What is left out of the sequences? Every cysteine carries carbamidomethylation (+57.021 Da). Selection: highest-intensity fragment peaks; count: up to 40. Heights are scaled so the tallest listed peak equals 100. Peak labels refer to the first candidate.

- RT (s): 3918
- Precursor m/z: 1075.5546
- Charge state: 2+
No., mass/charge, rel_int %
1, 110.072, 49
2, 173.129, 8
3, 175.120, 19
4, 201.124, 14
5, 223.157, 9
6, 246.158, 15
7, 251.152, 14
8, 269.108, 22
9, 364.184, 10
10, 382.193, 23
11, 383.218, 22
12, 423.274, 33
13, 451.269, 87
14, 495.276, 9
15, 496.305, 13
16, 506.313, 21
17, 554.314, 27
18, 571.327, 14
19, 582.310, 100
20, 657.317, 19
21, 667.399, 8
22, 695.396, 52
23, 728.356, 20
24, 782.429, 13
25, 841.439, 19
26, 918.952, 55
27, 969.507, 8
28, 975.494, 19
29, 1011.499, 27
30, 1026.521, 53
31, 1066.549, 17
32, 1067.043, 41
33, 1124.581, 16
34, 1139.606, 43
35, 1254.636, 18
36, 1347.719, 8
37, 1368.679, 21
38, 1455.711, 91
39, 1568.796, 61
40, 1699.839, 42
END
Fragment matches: 110.072 imm H | 173.129 a2 | 175.120 y1 | 201.124 b2 | 223.157 internal LH-CO | 246.158 y2 | 251.152 internal LH | 269.108 internal HM | 382.193 internal LHM | 383.218 y3 | 423.274 a4 | 451.269 b4 | 495.276 internal LLHM | 496.305 y4 | 554.314 a5 | 582.310 b5 | 667.399 a6 | 695.396 b6 | 728.356 y13^2+ | 782.429 b7 | 918.952 y16^2+ | 969.507 y8 | 975.494 y17^2+ | 1011.499 b9 | 1026.521 y9 | 1066.549 precursor-H2O^2+ | 1067.043 precursor-NH3^2+ | 1124.581 b10 | 1139.606 y10 | 1254.636 y11 | 1368.679 y12 | 1455.711 y13 | 1568.796 y14 | 1699.839 y15
Proposed sequence: SLLHMISNDIGQ(deam)LACLHAR
Assignment confidence: 0.99
Chemical formula: C91H152N28O28S2
Theoretical neutral mass: 2149.0772 Da
Intensity explained: 92%
Cleavages seen: 14 of 18
Protein: 4'-phosphopantetheine phosphatase (PANK4, Q9NVE7)
Organism: Homo sapiens
Neutral mass: 2149.095 Da
Order not fixed by the main ion series: S1-L2, Q12-C15

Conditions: The sample analysed here came from Homo sapiens. Proteins were digested with trypsin. MS/MS fragmentation: HCD.